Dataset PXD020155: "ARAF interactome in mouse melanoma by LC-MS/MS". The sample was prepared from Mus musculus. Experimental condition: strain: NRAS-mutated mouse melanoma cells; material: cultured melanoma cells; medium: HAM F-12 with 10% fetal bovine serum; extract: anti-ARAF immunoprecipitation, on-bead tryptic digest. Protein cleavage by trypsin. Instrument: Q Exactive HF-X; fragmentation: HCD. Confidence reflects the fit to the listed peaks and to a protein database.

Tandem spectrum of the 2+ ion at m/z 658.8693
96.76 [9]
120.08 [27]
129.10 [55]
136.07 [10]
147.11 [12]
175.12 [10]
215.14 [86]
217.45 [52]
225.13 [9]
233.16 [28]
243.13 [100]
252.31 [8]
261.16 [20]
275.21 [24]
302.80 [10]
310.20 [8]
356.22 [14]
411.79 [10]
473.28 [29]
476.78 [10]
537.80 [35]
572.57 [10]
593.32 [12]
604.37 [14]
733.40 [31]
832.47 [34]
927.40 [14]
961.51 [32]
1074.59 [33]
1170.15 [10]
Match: LELEVETVEKK
How sure: very strong
Molecular formula: C58H101N13O21
Backbone bonds with an ion: 7 of 10
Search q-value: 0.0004
From protein: Protein HIRA (Hira, Q61666)
Neutral mass: 1315.724 Da
Stretches of unproven order: L1-E2, T7-E9
What each peak is:
| m/z | ion |
|---|---|
| 147.11 | y1 |
| 275.21 | y2 |
| 604.37 | y5 |
| 733.40 | y6 |
| 832.47 | y7 |
| 961.51 | y8 |
| 1074.59 | y9 |
| 537.80 | y9 2+ |
| 243.13 | b2 |
| 356.22 | b3 |
| 129.10 | y1-H2O |
| 593.32 | y10-H2O 2+ |
| 225.13 | b2-H2O |
| 215.14 | a2 |